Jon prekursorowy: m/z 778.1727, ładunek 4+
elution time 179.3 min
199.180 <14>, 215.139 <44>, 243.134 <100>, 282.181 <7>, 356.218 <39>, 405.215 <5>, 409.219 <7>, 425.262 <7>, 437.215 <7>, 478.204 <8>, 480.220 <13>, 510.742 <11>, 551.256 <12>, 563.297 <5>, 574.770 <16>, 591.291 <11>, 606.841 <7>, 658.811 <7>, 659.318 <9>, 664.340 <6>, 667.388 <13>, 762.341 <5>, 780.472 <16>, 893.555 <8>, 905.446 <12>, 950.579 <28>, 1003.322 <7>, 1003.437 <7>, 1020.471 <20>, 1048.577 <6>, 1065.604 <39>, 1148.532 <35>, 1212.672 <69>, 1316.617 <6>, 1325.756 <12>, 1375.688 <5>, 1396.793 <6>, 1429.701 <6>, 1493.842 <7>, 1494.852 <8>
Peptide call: LELIPDAGHLSNLDQPAIFN[+0.9840]GILLEHLR, probable
Theoretical neutral mass: 3108.6608 Da; Share of listed intensity explained: 67%; Backbone bonds with an ion: 12 of 27; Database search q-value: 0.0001; Protein: 3-oxoadipate enol-lactonase, putative (CT1908, Q8KB81); Species: Chlorobaculum tepidum; Observed mass: 3108.662 Da
Marked peaks: a2 at 215.139, b2 at 243.134, int(PAI) at 282.181, b3 at 356.218, y3 at 425.262, int(PDAGH) at 478.204, int(PDAGHL) at 591.291, y10(2+) at 606.841, y5 at 667.388, y6 at 780.472, y7 at 893.555, y8 at 950.579, y9-17 at 1048.577, y9 at 1065.604, y10 at 1212.672, y11 at 1325.756, y12 at 1396.793, y13 at 1493.842, y13 M+1 at 1494.852

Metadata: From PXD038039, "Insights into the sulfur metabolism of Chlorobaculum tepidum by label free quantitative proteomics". Sample: Chlorobaculum tepidum TLS. Conditions of this sample: material: whole cell lysate; time: 40 hours post incubation. The proteins were cleaved with trypsin. Frag. method: HCD.